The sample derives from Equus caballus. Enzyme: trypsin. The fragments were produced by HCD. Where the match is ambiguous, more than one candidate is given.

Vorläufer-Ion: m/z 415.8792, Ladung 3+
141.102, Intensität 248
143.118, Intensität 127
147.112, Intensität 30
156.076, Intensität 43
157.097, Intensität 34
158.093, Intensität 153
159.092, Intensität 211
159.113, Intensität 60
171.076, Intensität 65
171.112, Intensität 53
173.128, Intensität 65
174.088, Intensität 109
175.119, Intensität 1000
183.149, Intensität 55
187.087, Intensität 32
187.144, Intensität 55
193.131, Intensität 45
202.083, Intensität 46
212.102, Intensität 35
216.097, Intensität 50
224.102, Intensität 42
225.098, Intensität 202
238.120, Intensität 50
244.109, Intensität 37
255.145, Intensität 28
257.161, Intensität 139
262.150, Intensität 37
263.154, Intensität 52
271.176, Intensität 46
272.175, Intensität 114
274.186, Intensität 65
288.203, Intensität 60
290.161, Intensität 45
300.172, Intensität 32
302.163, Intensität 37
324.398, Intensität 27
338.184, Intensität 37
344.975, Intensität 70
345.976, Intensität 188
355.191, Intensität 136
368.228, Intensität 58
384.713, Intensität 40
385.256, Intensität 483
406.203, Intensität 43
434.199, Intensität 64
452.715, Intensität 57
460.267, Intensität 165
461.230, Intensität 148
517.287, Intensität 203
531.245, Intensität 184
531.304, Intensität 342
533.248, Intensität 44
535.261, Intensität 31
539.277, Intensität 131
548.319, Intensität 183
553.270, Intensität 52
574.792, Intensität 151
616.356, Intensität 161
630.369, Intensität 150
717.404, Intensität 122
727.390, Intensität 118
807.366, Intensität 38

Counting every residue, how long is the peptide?
Its length is 11 residues.

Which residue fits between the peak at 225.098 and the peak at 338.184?
That is a gap of 113.086, so it matches leucine or isoleucine (L/I) (residue mass 113.084).

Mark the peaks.
| m/z | ion |
|---|---|
| 175.119 | y1 +R |
| 288.203 | y2 +L |
| 385.256 | y3 +P |
| 193.131 | y3++ |
| 548.319 | y4 +Y |
| 225.098 | b2 +HS |
| 338.184 | b3 +L |
| 158.093 | y1-NH3 |
| 271.176 | y2-NH3 |
| 368.228 | y3-NH3 |

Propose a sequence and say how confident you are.
- HSLGSSEYPLR	high, 99%

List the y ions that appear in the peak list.
y1, y2, y3 and y4.